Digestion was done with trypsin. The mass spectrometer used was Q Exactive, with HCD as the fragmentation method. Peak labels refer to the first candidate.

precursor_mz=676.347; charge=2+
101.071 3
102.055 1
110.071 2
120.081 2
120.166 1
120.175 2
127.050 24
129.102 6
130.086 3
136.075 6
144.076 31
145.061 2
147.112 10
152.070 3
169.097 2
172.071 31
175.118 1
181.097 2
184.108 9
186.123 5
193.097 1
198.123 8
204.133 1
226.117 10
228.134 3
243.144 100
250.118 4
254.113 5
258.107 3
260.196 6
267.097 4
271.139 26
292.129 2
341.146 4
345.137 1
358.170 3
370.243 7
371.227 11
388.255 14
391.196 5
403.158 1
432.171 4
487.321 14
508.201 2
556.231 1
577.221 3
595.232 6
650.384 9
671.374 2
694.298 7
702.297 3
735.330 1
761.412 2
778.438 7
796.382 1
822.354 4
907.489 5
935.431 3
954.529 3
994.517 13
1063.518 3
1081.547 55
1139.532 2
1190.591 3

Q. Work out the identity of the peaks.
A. {"y(1)": 147.112, "y(2)": 260.196, "y(3)": 388.255, "y(4)": 487.321, "y(5)": 650.384, "y(6)": 778.438, "y(7)": 907.489, "y(8)": 994.517, "y(9)": 1081.547, "b(1)": 172.071, "b(2)": 271.139, "b(3)": 358.170, "b(6)": 702.297, "y(1)-H2O": 129.102, "y(1)-NH3": 130.086, "y(3)-H2O": 370.243, "y(3)-NH3": 371.227, "y(6)-NH3": 761.412, "b(2)-NH3": 254.113, "b(3)-NH3": 341.146, "b(5)-H2O": 556.231, "a(1)": 144.076, "a(2)": 243.144, "int VQ": 228.134, "int EQ": 258.107, "int QY": 292.129, "int SEQ": 345.137, "int QYV": 391.196, "int SSEQ": 432.171, "int SEQY": 508.201, "immonium Q": 101.071, "immonium E": 102.055, "immonium Y": 136.075}

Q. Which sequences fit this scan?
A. (cam)-NVSSEQYVQIK
Confidence: 0.85

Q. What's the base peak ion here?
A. That's a(2) at m/z 243.144, in other words the first 2 residues (NV), charge 1+, minus CO.